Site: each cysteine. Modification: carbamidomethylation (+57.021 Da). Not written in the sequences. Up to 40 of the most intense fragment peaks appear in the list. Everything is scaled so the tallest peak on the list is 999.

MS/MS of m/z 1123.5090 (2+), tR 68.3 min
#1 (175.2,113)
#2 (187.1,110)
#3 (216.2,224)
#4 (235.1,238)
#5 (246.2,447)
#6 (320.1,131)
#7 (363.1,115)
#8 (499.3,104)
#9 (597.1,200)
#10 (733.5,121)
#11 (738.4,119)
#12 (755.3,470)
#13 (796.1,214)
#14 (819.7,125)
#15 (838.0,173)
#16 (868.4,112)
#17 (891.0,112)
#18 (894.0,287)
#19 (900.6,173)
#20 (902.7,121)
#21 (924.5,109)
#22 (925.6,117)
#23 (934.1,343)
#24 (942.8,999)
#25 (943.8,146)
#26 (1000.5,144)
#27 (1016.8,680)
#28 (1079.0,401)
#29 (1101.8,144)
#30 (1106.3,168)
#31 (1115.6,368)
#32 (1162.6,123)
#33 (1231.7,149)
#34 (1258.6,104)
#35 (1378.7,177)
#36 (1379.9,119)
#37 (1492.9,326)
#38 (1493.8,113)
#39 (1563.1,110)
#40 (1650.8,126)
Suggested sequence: TNFPHSANSQFFICFSDAR
Certainty: near certain, 99%
Modifications: only the fixed ones; Chemical formula: C100H140N28O30S; Theoretical neutral mass: 2245.0011 Da; Mass error: +1.1 ppm; Backbone bonds with an ion: 8 of 18; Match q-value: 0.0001; Source protein: Peptidyl-prolyl cis-trans isomerase (ppiB, A0A1S1P3R2); Organism: Methylorubrum extorquens; Order not shown by the fragments: T1-N2, H5-Q10, I13-D17
Annotation:
- y1, 175.2
- b2, 216.2
- y2, 246.2
- b3, 363.1
- b7-NH3, 738.4
- y6 or b7, 755.3
- y7, 868.4
- y15(2+), 894.0
- y16(2+), 942.8
- y9, 1162.6
- b11, 1231.7
- b12, 1378.7
- b12 13C, 1379.9

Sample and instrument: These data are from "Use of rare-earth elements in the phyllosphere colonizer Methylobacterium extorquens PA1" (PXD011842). In terms of species, the sample is from Methylorubrum extorquens PA1. The sample: strain: PA1; material: bacterial cells. The peptides result from digestion with trypsin. Fragmentation: HCD; instrument: Orbitrap Fusion. Fragments were measured at unit resolution, so match them within 0.5 m/z.